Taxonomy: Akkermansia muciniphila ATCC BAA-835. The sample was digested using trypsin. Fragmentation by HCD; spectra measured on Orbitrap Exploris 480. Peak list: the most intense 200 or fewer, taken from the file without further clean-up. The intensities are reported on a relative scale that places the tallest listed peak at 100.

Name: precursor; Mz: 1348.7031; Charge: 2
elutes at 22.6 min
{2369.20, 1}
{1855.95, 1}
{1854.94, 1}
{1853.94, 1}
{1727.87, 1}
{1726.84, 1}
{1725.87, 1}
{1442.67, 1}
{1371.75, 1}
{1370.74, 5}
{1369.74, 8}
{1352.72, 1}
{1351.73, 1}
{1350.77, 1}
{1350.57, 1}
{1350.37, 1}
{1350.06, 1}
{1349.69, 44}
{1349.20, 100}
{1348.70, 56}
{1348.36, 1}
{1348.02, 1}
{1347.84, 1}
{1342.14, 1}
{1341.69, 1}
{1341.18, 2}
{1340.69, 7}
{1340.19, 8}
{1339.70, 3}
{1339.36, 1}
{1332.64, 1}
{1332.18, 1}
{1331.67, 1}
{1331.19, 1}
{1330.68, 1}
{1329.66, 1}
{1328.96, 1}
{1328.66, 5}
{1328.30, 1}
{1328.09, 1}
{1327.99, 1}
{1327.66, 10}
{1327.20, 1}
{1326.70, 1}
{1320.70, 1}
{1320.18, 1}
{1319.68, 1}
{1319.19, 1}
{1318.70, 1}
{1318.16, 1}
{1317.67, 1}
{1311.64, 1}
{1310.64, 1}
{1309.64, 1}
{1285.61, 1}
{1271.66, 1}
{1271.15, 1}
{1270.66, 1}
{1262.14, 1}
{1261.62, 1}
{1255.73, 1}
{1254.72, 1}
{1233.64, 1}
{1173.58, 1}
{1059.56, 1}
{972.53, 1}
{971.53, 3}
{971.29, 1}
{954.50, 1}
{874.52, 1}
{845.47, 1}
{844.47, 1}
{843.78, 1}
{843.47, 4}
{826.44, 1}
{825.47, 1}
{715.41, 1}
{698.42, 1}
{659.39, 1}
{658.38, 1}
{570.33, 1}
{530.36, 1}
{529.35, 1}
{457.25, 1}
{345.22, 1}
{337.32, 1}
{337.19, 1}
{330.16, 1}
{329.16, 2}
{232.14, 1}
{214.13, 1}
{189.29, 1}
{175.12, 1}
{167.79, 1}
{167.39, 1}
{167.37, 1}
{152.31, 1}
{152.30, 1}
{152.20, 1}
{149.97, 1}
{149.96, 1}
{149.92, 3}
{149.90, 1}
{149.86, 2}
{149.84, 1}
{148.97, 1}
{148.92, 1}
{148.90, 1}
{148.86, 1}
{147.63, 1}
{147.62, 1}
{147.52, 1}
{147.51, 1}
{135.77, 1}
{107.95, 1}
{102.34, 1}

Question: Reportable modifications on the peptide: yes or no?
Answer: No modifications to list.

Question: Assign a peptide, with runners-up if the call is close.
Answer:
1. RGDKIKTGDVLADGPNTDQGELALGR (0.99)

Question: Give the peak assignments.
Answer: 175.12 = y_1, 214.13 = b_2, 232.14 = y_2, 329.16 = b_3, 330.16 = b_3 isotope, 345.22 = y_3, 457.25 = b_4, 529.35 = y_5, 570.33 = b_5, 658.38 = y_6, 715.41 = y_7, 825.47 = y_8-H2O, 826.44 = y_8-NH3, 843.47 = y_8, 844.47 = y_8 isotope, 954.50 = b_9-NH3, 971.53 = b_9, 972.53 = b_9 isotope, 1173.58 = y_11, 1254.72 = b_12, 1255.73 = b_12 isotope, 1262.14 = y_25-NH3++, 1270.66 = y_25++, 1309.64 = y_13-H2O, 1310.64 = y_13-NH3, 1311.64 = y_13-NH3 isotope, 1327.66 = y_13, 1339.70 = precursor-H2O++, 1340.19 = precursor-NH3++, 1340.69 = precursor-NH3++ isotope, 1341.18 = precursor-NH3++ 2nd isotope, 1341.69 = precursor-NH3++ 3rd isotope, 1348.70 = precursor++, 1349.20 = precursor++ isotope, 1349.69 = precursor++ 2nd isotope, 1351.73 = b_13-H2O, 1352.72 = b_13-NH3, 1369.74 = b_13, 1370.74 = b_13 isotope, 1371.75 = b_13 2nd isotope, 1442.67 = y_14, 1725.87 = y_17, 1853.94 = b_18, 1854.94 = b_18 isotope, 1855.95 = b_18 2nd isotope